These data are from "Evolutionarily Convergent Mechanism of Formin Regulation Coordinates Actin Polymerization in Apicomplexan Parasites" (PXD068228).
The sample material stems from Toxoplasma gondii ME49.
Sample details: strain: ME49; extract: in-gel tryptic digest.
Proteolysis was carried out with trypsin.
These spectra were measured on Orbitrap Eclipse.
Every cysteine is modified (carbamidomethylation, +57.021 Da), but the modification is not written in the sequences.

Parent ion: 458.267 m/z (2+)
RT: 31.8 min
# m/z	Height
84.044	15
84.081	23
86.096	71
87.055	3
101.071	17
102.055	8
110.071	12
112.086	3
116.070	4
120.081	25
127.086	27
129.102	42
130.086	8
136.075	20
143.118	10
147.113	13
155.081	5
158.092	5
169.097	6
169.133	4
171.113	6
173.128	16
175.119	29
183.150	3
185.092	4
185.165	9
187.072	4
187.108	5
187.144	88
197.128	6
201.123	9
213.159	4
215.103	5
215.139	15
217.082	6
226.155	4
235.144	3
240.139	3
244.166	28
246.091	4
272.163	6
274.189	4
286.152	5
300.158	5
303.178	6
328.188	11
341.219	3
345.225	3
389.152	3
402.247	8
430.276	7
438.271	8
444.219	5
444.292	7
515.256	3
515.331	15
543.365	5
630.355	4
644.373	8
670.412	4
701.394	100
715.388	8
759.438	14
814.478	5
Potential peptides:
1) TLGEIVQR	99%
Chemical formula: C39H70N12O13
Monoisotopic mass: 914.5185 Da
Share of listed intensity explained: 58%
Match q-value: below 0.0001
Source protein: WD domain, G-beta repeat-containing protein (TGME49_255870, A0A125YWZ7)
Location: 633-640
Species: Toxoplasma gondii
Residues the ladder does not order: none
Identified fragments: 701.394 [y(6)], 187.144 [a(2)], 86.096 [immonium L/I], 175.119 [y(1)], 244.166 [a(3)], 101.071 [immonium Q], 84.044 [immonium E-18], 515.331 [y(4)], 215.139 [b(2)], 143.118 [internal LG-28], 185.165 [internal IV-28], 402.247 [y(3)], 644.373 [y(5)], 102.055 [immonium E], 272.163 [b(3)], 171.113 [internal LG], 303.178 [y(2)], 197.128 [b(2)-18], 300.158 [internal LGE], 286.152 [y(2)-17], 814.478 [y(7)], 158.092 [y(1)-17], 213.159 [internal IV], 187.072 [internal GE], 112.086 [immonium R-17], 341.219 [internal IVQ]